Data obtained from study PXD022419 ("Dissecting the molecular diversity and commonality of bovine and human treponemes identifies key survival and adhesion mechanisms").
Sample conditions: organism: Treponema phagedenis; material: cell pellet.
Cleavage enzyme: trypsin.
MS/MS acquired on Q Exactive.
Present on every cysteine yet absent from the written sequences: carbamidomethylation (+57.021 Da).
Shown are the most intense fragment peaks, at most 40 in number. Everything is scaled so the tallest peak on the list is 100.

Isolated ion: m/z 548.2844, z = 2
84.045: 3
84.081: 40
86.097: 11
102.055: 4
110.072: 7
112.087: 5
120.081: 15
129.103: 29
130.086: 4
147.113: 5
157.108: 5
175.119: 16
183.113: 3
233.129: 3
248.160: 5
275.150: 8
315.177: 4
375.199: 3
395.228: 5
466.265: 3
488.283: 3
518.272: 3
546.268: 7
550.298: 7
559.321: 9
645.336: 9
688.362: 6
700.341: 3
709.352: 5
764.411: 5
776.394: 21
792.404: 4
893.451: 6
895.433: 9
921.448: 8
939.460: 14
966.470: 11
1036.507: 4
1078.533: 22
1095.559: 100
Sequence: RYPEVFER (confident)
Modifications: none
Chemical formula: C50H74N14O14
Precursor error: +3.1 ppm
Backbone bonds with an ion: 6 of 7
Neutral mass: 1094.554 Da
Peaks accounted for: 175.119 -> y1+, 550.298 -> y4+, 776.394 -> y6+, 939.460 -> y7+, 546.268 -> b4+, 645.336 -> b5+, 792.404 -> b6+, 921.448 -> b7+, 157.108 -> y1-H2O+, 518.272 -> a4+, 764.411 -> a6+, 893.451 -> a7+, 1095.559 -> prec+, 84.045 -> imm E-H2O, 102.055 -> imm E, 112.087 -> imm R-NH3, 120.081 -> imm F
Further peaks fit a co-eluting peptide: KAWDQAFTK (2+, m/z 547.79): 147.113 -> y1+, 248.160 -> y2+, 395.228 -> y3+, 466.265 -> y4+, 700.341 -> b6+, 709.352 -> y6+, 895.433 -> y7+, 966.470 -> y8+